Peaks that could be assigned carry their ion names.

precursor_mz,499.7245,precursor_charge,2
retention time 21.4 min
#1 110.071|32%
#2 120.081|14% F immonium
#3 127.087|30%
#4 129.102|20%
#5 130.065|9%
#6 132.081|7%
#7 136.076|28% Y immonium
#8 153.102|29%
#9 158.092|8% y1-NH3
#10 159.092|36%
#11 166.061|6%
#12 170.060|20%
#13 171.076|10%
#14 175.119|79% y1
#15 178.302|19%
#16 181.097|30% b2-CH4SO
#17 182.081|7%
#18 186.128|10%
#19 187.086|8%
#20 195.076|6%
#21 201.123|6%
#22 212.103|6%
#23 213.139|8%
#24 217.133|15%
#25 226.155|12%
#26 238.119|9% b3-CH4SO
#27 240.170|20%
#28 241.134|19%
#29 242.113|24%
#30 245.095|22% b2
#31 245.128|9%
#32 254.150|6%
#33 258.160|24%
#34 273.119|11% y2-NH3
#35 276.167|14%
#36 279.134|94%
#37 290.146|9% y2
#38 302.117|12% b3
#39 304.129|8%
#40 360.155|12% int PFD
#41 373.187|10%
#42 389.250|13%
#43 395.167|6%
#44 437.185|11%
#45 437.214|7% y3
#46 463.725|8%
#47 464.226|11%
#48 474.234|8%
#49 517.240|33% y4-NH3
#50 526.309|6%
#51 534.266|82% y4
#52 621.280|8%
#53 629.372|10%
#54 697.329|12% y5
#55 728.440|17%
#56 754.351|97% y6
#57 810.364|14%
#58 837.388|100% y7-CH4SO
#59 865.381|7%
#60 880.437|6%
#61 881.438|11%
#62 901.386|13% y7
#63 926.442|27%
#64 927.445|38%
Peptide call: PM(ox)GYPFDR [99%]
Mods: oxidation on M2
Monoisotopic mass: 997.4328 Da
Precursor error: +1.7 ppm
Intensity explained: 44%
Bond coverage: 7 of 7
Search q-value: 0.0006
Order taken from the database: none

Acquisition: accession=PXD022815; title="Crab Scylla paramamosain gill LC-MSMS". Source species: Scylla paramamosain. The digestion used trypsin. Precursors were fragmented using HCD; instrument: Orbitrap Fusion Lumos.